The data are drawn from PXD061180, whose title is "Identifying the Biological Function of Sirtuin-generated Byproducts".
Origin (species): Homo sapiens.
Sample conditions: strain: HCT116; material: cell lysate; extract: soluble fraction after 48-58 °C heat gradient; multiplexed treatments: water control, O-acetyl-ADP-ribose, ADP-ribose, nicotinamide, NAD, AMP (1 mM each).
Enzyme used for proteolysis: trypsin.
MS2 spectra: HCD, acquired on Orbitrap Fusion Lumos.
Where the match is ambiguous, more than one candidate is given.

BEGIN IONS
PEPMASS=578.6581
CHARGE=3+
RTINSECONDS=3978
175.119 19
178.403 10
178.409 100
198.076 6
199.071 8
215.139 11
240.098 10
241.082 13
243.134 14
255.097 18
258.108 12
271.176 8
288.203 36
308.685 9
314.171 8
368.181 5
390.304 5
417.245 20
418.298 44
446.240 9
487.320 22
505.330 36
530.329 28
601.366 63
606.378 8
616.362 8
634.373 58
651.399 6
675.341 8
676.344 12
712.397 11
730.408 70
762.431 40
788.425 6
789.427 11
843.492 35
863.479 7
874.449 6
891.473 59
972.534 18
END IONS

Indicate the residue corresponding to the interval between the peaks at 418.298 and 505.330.
The residue matching the gap of 87.032 is serine (S), residue mass 87.032.

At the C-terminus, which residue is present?
Arginine, written R.

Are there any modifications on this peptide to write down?
Reportable modification: yes; a TMTpro tag on the N-terminus.

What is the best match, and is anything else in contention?
  [+304.2071]-LSEQELEALELR (high)

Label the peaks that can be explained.
730.408 -> y6 | 601.366 -> y5 | 891.473 -> b5 | 634.373 -> b3 | 418.298 -> b1 | 762.431 -> b4 | 505.330 -> b2 | 288.203 -> y2 | 843.492 -> y7 | 530.329 -> y4 | 487.320 -> b2-H2O | 417.245 -> y3 | 175.119 -> y1 | 972.534 -> y8 | 243.134 -> internal-EL | 258.108 -> internal-EQ | 215.139 -> internal-EL-CO | 712.397 -> y6-H2O | 240.098 -> internal-EQ-H2O | 314.171 -> internal-LEA | 616.362 -> b3-H2O | 271.176 -> y2-NH3 | 606.378 -> a3 | 863.479 -> a5 | 874.449 -> b5-NH3 | 390.304 -> a1

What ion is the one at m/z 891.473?
That's b5 at m/z 891.473, in other words the first 5 residues (LSEQE), charge 1+.

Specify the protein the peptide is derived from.
RNA-binding protein 5 (RBM5, P52756), residues 684 to 695.